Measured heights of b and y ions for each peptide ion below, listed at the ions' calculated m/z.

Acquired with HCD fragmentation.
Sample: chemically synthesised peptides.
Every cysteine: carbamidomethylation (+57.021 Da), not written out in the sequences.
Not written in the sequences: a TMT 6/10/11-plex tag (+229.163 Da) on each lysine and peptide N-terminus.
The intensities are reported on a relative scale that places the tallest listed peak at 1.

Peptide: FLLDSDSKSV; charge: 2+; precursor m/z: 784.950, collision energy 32
377.239=0.770 [b(1)];
490.323=0.630 [b(2)];
562.376=0.090 [y(3)];
603.407=0.420 [b(3)];
649.408=0.920 [y(4)];
682.895=0.470 [b(8)²⁺];
718.434=1.000 [b(4)];
726.411=0.360 [b(9)²⁺];
764.435=0.100 [y(5)];
805.466=0.070 [b(5)];
851.467=0.840 [y(6)];
920.493=0.560 [b(6)];
966.494=0.370 [y(7)];
1007.525=0.050 [b(7)];
1079.578=0.370 [y(8)];
1192.662=0.350 [y(9)]

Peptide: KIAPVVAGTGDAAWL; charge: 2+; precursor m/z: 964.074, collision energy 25
318.181=0.080 [y(2)];
389.218=0.010 [y(3)];
569.392=0.050 [b(7)²⁺];
587.428=0.020 [b(1)];
597.902=0.030 [b(8)²⁺];
648.426=0.070 [b(9)²⁺];
676.937=0.030 [b(10)²⁺];
700.512=0.020 [b(2)];
734.450=0.320 [b(11)²⁺];
769.969=0.570 [b(12)²⁺];
771.549=0.060 [b(3)];
790.373=0.020 [y(8)];
805.488=1.000 [b(13)²⁺];
861.410=0.020 [y(9)];
898.527=0.170 [b(14)²⁺];
967.670=0.030 [b(5)];
1066.739=0.050 [b(6)];
1137.776=0.040 [b(7)];
1194.797=0.010 [b(8)];
1295.845=0.010 [b(9)];
1609.968=0.020 [b(13)]

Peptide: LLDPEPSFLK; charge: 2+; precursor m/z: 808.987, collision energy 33
343.254=0.210 [b(1)];
376.276=0.150 [y(1)];
410.760=0.020 [y(5)²⁺];
456.338=0.140 [b(2)];
489.360=0.070 [y(2)];
571.365=1.000 [b(3)];
636.428=0.030 [y(3)];
723.460=0.010 [y(4)];
797.461=0.100 [b(5)];
820.513=0.260 [y(5)];
949.556=0.010 [y(6)];
1046.608=0.380 [y(7)];
1128.614=0.010 [b(8)];
1161.635=0.030 [y(8)];
1241.698=0.010 [b(9)];
1274.719=0.020 [y(9)]

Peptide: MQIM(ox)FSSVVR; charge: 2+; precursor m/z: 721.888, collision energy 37
175.119=1.000 [y(1)];
274.187=0.070 [y(2)];
361.211=0.630 [b(1)];
373.256=0.080 [y(3)];
460.288=0.120 [y(4)];
489.269=0.910 [b(2)];
547.320=0.130 [y(5)];
602.353=0.640 [b(3)];
694.388=0.280 [y(6)];
749.389=0.300 [b(4)];
896.457=0.090 [b(5)];
983.489=0.090 [b(6)];
1070.521=0.150 [b(7)];
1082.566=0.070 [y(9)]

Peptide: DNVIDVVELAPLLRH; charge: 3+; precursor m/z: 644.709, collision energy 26
156.077=0.080 [y(1)];
312.178=0.050 [y(2)];
318.203=0.260 [y(5)²⁺];
353.722=0.100 [y(6)²⁺];
410.264=0.050 [y(7)²⁺];
425.262=0.040 [y(3)];
459.240=0.020 [b(2)];
474.785=0.060 [y(8)²⁺];
524.319=0.050 [y(9)²⁺];
538.346=0.030 [y(4)];
558.308=0.300 [b(3)];
573.853=0.010 [y(10)²⁺];
635.399=1.000 [y(5)];
671.393=0.070 [b(4)];
706.436=0.290 [y(6)];
786.419=0.260 [b(5)];
819.520=0.120 [y(7)];
885.488=0.220 [b(6)];
889.025=0.030 [b(14)²⁺];
948.562=0.120 [y(8)];
984.556=0.060 [b(7)];
1047.631=0.030 [y(9)];
1113.599=0.110 [b(8)];
1226.683=0.010 [b(9)];
1297.720=0.010 [b(10)]

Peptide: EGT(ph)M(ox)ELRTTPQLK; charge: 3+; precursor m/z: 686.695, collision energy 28
357.739=0.180 [y(4)²⁺];
359.213=0.090 [b(1)];
376.276=0.130 [y(1)];
489.360=0.050 [y(2)];
536.837=0.150 [y(7)²⁺];
571.759=0.150 [b(7)²⁺];
593.379=1.000 [y(8)²⁺];
597.248=0.110 [b(3)];
622.283=0.080 [b(8)²⁺];
657.901=0.120 [y(9)²⁺];
672.807=0.390 [b(9)²⁺];
714.471=0.560 [y(4)];
731.418=0.790 [y(10)²⁺];
744.284=0.030 [b(4)];
815.519=0.060 [y(5)];
841.905=0.070 [b(12)²⁺];
873.326=0.190 [b(5)];
916.567=0.060 [y(6)];
986.410=0.050 [b(6)]